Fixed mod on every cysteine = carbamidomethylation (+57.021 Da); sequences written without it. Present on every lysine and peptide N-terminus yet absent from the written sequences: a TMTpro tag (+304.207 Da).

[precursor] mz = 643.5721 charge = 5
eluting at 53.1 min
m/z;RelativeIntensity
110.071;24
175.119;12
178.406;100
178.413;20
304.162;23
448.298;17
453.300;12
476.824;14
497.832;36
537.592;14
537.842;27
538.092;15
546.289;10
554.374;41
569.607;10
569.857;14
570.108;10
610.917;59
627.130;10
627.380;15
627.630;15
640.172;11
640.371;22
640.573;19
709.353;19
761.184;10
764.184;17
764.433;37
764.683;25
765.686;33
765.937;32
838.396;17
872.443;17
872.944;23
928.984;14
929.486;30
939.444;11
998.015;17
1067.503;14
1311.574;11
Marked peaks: 110.071 is imm(H), 175.119 is y1, 304.162 is y2, 448.298 is b3 2+, 453.300 is b7 3+, 497.832 is b4 2+, 546.289 is y4, 554.374 is b5 2+, 610.917 is b6 2+, 640.172 is parent-NH3 5+, 640.371 is parent-NH3 5+ 13C, 640.573 is parent-NH3 5+ 13C2, 709.353 is y5, 838.396 is y6, 872.443 is y11 2+, 872.944 is y11 2+ 13C, 928.984 is y12 2+, 939.444 is y7, 1067.503 is y8, 1311.574 is y10
Hits:
1. GTKVILHLKEDQTEYLEER | 0.99
Modified residues: only the fixed ones
Share of listed intensity explained: 47%
Bond coverage: 14 of 18
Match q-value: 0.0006
Measured neutral mass: 3212.824 Da

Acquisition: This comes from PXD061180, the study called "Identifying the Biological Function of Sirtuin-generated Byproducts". The sample was obtained from Homo sapiens. Recorded for this sample: strain: HCT116; material: cell lysate; extract: soluble fraction after 48-58 °C heat gradient; multiplexed treatments: water control, O-acetyl-ADP-ribose, ADP-ribose, nicotinamide, NAD, AMP (1 mM each). Peptides were generated by digestion with trypsin. Fragmentation by HCD; spectra measured on Orbitrap Fusion Lumos.